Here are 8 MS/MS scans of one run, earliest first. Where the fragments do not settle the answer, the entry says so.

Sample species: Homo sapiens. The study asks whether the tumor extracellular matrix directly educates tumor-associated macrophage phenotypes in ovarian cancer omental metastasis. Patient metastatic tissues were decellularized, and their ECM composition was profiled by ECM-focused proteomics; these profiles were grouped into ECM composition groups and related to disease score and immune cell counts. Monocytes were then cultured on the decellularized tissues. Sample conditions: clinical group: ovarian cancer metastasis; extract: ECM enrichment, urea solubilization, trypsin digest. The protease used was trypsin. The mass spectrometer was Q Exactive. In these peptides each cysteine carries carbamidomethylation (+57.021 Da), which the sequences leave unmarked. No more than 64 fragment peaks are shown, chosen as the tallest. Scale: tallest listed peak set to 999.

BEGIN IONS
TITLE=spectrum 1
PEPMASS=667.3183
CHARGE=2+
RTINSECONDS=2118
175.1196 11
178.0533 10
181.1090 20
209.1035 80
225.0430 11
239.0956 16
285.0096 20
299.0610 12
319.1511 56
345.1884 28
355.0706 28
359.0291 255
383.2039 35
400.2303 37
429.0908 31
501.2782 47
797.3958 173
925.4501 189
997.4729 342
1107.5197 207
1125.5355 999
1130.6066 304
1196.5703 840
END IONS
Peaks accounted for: y1 = 175.12, y4 = 400.23, y7 = 797.40, y9 = 997.47, y10 = 1125.54, y11 = 1196.57, b2 = 209.10, y4-NH3 = 383.20, b3-H2O = 319.15, a2 = 181.11
Proposed peptide: HAQAQ[Deamidated]YAYPGAR
Match probability: 80%
Next best: none of these (prob. 20%)

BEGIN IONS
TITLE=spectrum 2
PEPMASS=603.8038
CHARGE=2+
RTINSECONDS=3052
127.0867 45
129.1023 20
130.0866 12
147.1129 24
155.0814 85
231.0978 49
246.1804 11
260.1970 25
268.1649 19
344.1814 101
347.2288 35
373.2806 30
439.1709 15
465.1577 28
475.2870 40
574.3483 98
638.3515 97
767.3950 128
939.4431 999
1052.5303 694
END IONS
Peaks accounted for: y1 = 147.11, y2 = 246.18, y3 = 347.23, y4 = 475.29, y5 = 638.35, y6 = 767.40, y8 = 939.44, y9 = 1052.53, b2 = 155.08, b3 = 268.16, y1-H2O = 129.10, y1-NH3 = 130.09, a2 = 127.09
Proposed peptide: GPLGDQ[Deamidated]YQTVK
Match probability: 99%
Chemical formula: C53H83N13O19
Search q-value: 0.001

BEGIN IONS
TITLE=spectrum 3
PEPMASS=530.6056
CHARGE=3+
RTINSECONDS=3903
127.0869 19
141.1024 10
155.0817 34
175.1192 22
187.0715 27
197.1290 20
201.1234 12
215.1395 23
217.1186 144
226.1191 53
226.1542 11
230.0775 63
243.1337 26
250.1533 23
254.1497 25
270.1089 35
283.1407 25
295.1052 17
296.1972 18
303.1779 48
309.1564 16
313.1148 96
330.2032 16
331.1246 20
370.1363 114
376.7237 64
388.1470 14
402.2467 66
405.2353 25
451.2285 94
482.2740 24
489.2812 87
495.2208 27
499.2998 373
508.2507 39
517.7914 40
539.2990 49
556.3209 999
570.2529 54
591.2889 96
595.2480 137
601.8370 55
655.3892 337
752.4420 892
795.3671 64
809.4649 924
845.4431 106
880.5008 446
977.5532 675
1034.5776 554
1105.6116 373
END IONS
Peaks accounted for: y1 = 175.12, y3 = 303.18, y4 = 402.25, y5 = 499.30, y5++ = 250.15, y6 = 556.32, y7 = 655.39, y8 = 752.44, y8++ = 376.72, y9 = 809.46, y9++ = 405.24, y10 = 880.50, y11 = 977.55, y11++ = 489.28, y12 = 1034.58, y12++ = 517.79, y13 = 1105.61, y14++ = 601.84, b2 = 230.08, b3 = 331.12, b4 = 388.15, y5-NH3 = 482.27, y6-NH3 = 539.30, b3-H2O = 313.11, b4-H2O = 370.14, b7-H2O = 595.25, int. GP-CO = 127.09, int. GP = 155.08, int. PV = 197.13, int. GPA = 226.12, int. GPV = 254.15, int. GPAG = 283.14, int. PAGPAG = 451.23
Proposed peptide: [Carbamyl]-GETGPAGPAGPVGPVGAR
Match probability: 80%
Next best: none of these (prob. 20%)

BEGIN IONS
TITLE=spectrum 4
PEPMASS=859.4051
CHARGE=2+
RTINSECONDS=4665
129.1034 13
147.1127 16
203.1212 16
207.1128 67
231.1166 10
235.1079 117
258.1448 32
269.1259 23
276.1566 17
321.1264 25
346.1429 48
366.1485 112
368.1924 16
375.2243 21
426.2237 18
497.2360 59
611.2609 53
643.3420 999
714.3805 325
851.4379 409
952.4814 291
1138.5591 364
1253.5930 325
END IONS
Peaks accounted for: y1 = 147.11, y2 = 276.16, y3 = 375.22, y6 = 643.34, y7 = 714.38, y8 = 851.44, y8++ = 426.22, y9 = 952.48, y10 = 1138.56, y11 = 1253.59, b2 = 235.11, b3 = 366.15, y1-H2O = 129.10, y2-H2O = 258.14, a2 = 207.11, int. MV-CO = 203.12, int. MV = 231.12, int. PGN = 269.13, int. MVN[Deamidated] = 346.14, int. PGNV = 368.19, int. PGNVE = 497.24
Proposed peptide: SFMVN[Deamidated]WTHAPGNVEK
Match probability: 90%
Chemical formula: C77H112N20O23S

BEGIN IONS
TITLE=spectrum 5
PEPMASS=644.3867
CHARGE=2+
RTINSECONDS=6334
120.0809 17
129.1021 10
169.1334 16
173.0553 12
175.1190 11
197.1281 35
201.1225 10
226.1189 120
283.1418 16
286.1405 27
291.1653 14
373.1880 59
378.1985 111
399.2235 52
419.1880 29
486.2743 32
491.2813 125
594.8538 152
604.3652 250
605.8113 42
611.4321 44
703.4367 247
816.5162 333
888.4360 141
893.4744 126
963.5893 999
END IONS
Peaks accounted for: y3 = 291.17, y4 = 378.20, y5 = 491.28, y6 = 604.37, y7 = 703.44, y8 = 816.52, y9 = 963.59, y11++ = 594.85, b2 = 197.13, y1-H2O = 129.10, a2 = 169.13, int. IS = 201.12, int. PQ = 226.12, int. PQF = 373.19, imm. F = 120.08
Proposed peptide: VPQFLVLISSGK
Match probability: 99%
Chemical formula: C61H102N14O16
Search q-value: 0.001
Peptide ends: one end was not made by the enzyme

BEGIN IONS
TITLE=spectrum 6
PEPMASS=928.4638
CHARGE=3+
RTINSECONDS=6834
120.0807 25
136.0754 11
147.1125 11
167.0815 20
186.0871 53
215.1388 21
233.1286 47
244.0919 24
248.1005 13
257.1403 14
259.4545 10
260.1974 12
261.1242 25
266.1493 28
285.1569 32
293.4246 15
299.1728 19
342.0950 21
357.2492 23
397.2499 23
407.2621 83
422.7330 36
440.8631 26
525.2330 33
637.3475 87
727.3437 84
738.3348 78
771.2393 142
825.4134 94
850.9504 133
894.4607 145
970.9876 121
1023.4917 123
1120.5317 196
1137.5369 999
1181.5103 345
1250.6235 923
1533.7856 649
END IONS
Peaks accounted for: y1 = 147.11, y2 = 260.20, y3 = 407.26, y5 = 637.35, y7 = 894.46, y8 = 1023.49, y9 = 1137.54, y16++ = 970.99, b2 = 186.09, b3 = 299.17, b11 = 1250.62, b14 = 1533.79, y9-NH3 = 1120.53, b8-H2O = 825.41, int. LT = 215.14, int. PY-CO = 233.13, int. DQ = 244.09, int. PY = 261.12, imm. F = 120.08, imm. Y = 136.08
Proposed peptide: GQLTTDQVFPYPSVLNEEQTQ[Deamidated]FLK
Match probability: 90%
Next best: GQLTTDQVFPYPSVLNEEQ[Deamidated]TQFLK (prob. 10%)
Same sequence; the site is what is uncertain.
Chemical formula: C126H191N29O42
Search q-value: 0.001

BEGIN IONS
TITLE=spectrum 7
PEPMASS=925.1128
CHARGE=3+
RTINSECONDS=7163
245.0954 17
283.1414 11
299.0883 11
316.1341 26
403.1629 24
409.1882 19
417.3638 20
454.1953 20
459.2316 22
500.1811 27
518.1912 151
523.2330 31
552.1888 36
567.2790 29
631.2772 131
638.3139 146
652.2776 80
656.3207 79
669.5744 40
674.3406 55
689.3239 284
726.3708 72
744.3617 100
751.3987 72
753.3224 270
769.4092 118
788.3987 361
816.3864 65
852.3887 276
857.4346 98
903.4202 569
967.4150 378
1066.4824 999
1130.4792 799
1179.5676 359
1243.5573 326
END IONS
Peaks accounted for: y3 = 409.19, y4 = 523.23, y5 = 652.28, y6 = 753.32, y7 = 852.39, y8 = 967.42, y9 = 1130.48, y10 = 1243.56, b7 = 674.34, y4-CH4SO = 459.23, y6-CH4SO = 689.32, y8-CH4SO = 903.42, y9-CH4SO = 1066.48, y10-CH4SO = 1179.57, y12-H2O++ = 726.37, b7-H2O = 656.32, b8-H2O = 769.41, int. PM[Oxidation] = 245.10, int. PM[Oxidation]A = 316.13, int. PM[Oxidation]AS = 403.16, int. PM[Oxidation]ASD = 518.19, int. PM[Oxidation]ASDL = 631.28
Proposed peptide: GTETTLALPM[Oxidation]ASDLLLYDVTENSM[Oxidation]R
Match probability: 25%
Next best: GTETTLALP[Oxidation]MASDLLLYDVTENSM[Oxidation]R (prob. 15%); none of these (prob. 60%)
Same sequence; the site is what is uncertain.

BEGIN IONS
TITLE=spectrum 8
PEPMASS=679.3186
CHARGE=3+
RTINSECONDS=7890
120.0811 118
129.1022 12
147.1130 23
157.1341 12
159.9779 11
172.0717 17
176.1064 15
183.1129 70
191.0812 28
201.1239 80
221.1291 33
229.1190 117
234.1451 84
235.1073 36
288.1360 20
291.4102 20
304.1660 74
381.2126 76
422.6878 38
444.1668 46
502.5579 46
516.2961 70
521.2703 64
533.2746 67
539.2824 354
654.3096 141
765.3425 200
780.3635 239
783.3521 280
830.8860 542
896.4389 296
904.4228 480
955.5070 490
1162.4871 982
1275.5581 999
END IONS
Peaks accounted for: y1 = 147.11, y2 = 234.15, y3 = 381.21, y5 = 539.28, y6 = 654.31, y7 = 783.35, y8 = 896.44, y10 = 1162.49, y14++ = 780.36, y15++ = 830.89, y16++ = 904.42, b2 = 229.12, y1-H2O = 129.10, y5-H2O = 521.27, y7-H2O = 765.34, a2 = 201.12, int. GN = 172.07, int. FS = 235.11, imm. F = 120.08
Proposed peptide: LDFTGNLIEDIEDGTFSK + a sodium ion in place of a proton (+21.982 Da) (site open)
Match probability: 90%